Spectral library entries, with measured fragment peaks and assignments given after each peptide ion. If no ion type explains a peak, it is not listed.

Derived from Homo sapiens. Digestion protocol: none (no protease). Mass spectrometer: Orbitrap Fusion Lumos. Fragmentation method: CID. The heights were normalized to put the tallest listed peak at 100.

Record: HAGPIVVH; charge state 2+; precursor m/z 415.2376
156.077 66 y1
181.108 5 a2
209.103 50 b2
255.145 19 y2
564.347 5 y5
575.331 40 b6
621.371 73 y6
646.403 5 a7
656.388 17 b7-H2O
674.398 100 b7
692.407 30 y7
How sure: very strong, 99%

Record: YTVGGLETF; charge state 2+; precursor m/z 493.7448
166.087 9 y1
228.134 5 internal GGL
237.123 7 a2
265.118 8 b2
267.134 21 y2
346.177 11 b3-H2O
378.165 15 y3-H2O
396.176 81 y3
460.219 5 b5-H2O
478.228 6 b5
509.260 8 y4
573.303 20 b6-H2O
591.314 100 b6
605.295 9 y6-H2O
623.307 11 y6
702.347 5 b7-H2O
704.363 24 y7-H2O
720.358 30 b7
803.396 6 b8-H2O
821.406 25 b8
How sure: very strong, 99%